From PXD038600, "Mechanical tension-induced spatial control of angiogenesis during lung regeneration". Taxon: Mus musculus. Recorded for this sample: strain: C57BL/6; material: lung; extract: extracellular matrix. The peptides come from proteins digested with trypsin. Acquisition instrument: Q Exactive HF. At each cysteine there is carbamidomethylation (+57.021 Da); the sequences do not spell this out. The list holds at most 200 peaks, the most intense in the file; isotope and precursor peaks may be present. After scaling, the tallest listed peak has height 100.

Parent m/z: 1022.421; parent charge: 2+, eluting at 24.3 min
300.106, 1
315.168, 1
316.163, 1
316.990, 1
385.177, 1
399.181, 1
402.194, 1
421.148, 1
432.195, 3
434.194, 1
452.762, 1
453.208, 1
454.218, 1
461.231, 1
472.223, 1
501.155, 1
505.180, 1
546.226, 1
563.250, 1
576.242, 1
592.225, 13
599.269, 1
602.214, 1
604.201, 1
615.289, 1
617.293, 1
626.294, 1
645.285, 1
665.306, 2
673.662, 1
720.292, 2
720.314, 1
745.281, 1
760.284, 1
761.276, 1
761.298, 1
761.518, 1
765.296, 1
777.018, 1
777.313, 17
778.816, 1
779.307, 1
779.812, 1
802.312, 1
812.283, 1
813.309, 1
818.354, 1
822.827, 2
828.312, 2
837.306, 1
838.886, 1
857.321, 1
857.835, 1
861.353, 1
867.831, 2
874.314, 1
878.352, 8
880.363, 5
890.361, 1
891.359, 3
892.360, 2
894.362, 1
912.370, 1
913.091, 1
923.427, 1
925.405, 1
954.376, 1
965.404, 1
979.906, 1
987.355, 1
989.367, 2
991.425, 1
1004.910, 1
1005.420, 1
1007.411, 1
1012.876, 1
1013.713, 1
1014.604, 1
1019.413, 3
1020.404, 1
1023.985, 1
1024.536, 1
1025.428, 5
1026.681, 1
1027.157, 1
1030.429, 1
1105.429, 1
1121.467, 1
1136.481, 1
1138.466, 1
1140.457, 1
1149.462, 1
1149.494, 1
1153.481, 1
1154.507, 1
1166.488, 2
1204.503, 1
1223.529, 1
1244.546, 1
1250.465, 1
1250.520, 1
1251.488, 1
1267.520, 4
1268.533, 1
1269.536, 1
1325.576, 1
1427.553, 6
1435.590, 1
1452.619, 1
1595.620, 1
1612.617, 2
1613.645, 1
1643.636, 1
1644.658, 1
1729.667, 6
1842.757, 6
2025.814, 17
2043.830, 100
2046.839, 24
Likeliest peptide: NSLSSQCNQFTGQCPCR - 99%
Modified residues: only the fixed ones; Formula: C79H126N28O30S3; Theoretical neutral mass: 2042.8357 Da; Share of listed intensity explained: 65%; Bonds covered: 13 of 16; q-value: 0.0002; Protein's organism: Mus musculus; Precursor neutral mass: 2042.827 Da
Fragment ions: 2043.830 precursor, 777.313 b7, 592.225 y4, 878.352 y7, 1729.667 y14, 1842.757 y15, 1427.553 y11, 1025.428 y8, 1267.520 b11, 1019.413 b9, 891.359 b8, 432.195 y3, 1166.488 b10, 892.360 b8 13C, 720.292 y5, 1612.617 b14, 402.194 b4, 1452.619 b13, 617.293 b6, 599.269 b6-H2O, 1435.590 b13-NH3, 315.168 b3, 1250.520 b11-NH3, 991.425 a9, 1595.620 b14-NH3, 965.404 y16(2+), 813.309 y13-NH3(2+), 1268.533 b11 13C, 1153.481 y9, 1149.462 b10-NH3, 874.314 b8-NH3, 1007.411 y8-H2O, 760.284 b7-NH3, 1269.536 b11 13C2